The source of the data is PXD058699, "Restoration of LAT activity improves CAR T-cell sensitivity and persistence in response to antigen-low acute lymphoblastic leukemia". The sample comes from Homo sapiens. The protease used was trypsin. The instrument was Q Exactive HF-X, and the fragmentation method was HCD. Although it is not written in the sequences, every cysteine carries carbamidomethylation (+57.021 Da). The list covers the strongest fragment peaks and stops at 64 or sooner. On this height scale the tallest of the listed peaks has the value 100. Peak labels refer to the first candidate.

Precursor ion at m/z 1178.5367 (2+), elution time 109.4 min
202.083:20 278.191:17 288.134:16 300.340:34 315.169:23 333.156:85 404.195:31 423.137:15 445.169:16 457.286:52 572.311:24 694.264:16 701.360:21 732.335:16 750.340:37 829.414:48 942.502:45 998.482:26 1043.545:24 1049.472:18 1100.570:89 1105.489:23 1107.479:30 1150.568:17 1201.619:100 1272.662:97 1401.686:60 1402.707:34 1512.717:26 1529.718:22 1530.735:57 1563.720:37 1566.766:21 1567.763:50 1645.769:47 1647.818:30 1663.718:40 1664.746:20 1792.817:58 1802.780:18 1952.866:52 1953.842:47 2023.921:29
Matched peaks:
y3: 457.286
y4: 572.311
y5: 701.360
y6: 829.414
y7: 942.502
y8: 1043.545
y9: 1100.570
y10: 1201.619
y11: 1272.662
y12: 1401.686
y13: 1530.735
y14: 1645.769
y15: 1792.817
y16: 1952.866
y17: 2023.921
b3: 333.156
b4: 404.195
y13-H2O: 1512.717
b6-NH3: 694.264
int(CFD): 423.137
ID: NAFACFDEEATGTIQEDYLR[Label:13C(6)]
Probability correct: 0.99
Also possible: none in contention
Modifications: a heavy SILAC label on R20; Formula: C95[13C]6H148N26O37S; Calculated mass: 2355.0421 Da; Matched intensity: 62%; Bond coverage: 15 of 19; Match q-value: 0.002; Observed mass: 2355.059 Da; Stretches of unproven order: N1-F3, Y18-R20